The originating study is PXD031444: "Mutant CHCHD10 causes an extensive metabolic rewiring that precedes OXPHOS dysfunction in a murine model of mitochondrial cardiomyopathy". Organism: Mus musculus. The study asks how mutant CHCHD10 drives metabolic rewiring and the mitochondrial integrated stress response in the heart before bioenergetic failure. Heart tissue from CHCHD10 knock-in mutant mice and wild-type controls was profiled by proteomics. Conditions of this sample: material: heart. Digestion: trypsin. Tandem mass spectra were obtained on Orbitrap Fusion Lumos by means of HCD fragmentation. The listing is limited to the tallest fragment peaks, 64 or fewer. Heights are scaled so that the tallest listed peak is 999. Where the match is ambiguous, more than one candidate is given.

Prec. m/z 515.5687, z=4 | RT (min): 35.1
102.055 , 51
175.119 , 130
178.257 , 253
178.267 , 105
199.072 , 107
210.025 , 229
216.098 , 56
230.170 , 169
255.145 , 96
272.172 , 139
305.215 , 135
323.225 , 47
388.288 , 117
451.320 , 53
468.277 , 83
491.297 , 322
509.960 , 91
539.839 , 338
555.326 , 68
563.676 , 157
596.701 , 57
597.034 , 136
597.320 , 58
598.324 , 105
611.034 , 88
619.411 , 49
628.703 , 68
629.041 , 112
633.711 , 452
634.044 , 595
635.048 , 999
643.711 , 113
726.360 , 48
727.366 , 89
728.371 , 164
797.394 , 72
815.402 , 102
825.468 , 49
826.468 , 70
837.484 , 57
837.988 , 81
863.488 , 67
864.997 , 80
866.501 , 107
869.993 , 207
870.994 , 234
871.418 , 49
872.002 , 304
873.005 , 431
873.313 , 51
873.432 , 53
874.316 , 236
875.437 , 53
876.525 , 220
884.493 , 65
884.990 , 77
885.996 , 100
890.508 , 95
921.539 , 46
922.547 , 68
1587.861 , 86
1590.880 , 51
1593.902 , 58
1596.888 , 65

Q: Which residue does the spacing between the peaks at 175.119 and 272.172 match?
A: The difference is 97.053, which corresponds to proline (P), residue mass 97.053.

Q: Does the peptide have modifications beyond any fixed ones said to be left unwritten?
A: Yes, the peptide carries a TMTpro tag on the N-terminus, a TMTpro tag on K2 and a TMTpro tag on K6.

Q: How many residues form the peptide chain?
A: Residue count: 9.

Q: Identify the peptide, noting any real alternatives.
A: {"(tmtpro)-EK(tmtpro)DQFK(tmtpro)VPR": "99%"}

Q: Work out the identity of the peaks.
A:
mz,ion
102.055,imm(E)
175.119,y1
255.145,y2-NH3
272.172,y2
305.215,cleaved tag
491.297,b3²⁺
539.839,y6²⁺
555.326,b4²⁺
563.676,b6³⁺
596.701,b7³⁺

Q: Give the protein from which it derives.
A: Hydroxyacylglutathione hydrolase, mitochondrial (Hagh, Q99KB8), residues 300 to 308; the same sequence is also encoded elsewhere (other genes: 1).

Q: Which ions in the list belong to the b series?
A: b3, b4, b6 and b7.

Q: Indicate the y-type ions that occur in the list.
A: y1, y2 and y6.

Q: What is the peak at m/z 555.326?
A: m/z 555.326: b4²⁺, the first 4 residues (EKDQ), charge 2+.